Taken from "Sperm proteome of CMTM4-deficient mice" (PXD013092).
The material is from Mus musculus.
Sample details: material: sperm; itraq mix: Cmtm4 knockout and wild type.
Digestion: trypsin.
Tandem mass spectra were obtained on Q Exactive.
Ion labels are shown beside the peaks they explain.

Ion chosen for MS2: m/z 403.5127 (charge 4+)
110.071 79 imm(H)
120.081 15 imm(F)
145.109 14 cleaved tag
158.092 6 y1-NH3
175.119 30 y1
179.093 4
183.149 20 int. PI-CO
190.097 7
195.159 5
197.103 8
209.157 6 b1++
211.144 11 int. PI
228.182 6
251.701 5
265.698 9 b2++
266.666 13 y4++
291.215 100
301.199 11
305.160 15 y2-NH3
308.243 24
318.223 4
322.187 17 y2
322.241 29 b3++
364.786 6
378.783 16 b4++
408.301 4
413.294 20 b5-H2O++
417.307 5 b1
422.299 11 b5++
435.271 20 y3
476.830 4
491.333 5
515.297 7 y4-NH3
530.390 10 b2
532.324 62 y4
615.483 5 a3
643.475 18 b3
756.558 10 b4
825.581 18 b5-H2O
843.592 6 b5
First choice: [+144.1021]-K[+144.1021]LLLSHVPIFR (0.99)
PTMs: an iTRAQ 4-plex tag on the N-terminus and an iTRAQ 4-plex tag on K1
Mass error: -3.6 ppm
Intensity explained: 71%
Backbone bonds with an ion: 9 of 10
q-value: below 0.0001
Protein match: Radial spoke head 14 homolog (Rsph14, Q9D3W1)
Taxon: Mus musculus
Measured neutral mass: 1610.022 Da